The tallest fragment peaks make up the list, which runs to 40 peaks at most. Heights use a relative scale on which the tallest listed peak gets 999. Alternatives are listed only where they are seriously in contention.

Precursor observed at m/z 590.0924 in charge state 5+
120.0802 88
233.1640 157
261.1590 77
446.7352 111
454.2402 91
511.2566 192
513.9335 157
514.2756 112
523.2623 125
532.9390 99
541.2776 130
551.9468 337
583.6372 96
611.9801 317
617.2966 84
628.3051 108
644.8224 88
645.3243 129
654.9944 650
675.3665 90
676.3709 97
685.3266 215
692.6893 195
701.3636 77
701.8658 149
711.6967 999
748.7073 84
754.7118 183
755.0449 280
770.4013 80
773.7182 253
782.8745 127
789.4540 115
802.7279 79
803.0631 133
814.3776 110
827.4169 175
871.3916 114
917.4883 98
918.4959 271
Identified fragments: 711.70 = y18 3+; 654.99 = y16 3+; 611.98 = y15 3+; 755.04 = y19 3+ M+1; 773.72 = y20 3+; 685.33 = b7; 692.69 = y17 3+; 511.26 = y8 2+; 754.71 = y19 3+; 233.16 = internal IF-CO; 803.06 = y21 3+ M+1; 541.28 = b5; 782.87 = y13 2+; 523.26 = b5-H2O; 871.39 = b9; 446.74 = y7 2+; 814.38 = b8; 628.31 = b6; 454.24 = b4; 120.08 = imm(F); 617.30 = y10 2+; 802.73 = y21 3+; 261.16 = internal IF
What it could be:
* ERPASSGEGLELRPFSPDEDRDIFAR: 90%
Modifications: none; Formula: C126H196N38O44; Theoretical neutral mass: 2945.4268 Da; Precursor error: -0.4 ppm; Intensity explained: 68%; Backbone bonds with an ion: 12 of 25; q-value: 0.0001; Source protein: GCN5-related N-acetyltransferase (Rv0730, I6XW38); Location: 105-130; Species: Mycobacterium tuberculosis; Observed mass: 2945.426 Da; Order taken from the database: E1-A4, L12-R13, P14-S16, P17-D18, D20-R26

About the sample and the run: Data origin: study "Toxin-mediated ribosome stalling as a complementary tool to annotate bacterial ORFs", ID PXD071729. Sample species: Mycobacterium tuberculosis H37Rv. Proteolysis was carried out with trypsin. What were the spectra measured on? Orbitrap Eclipse.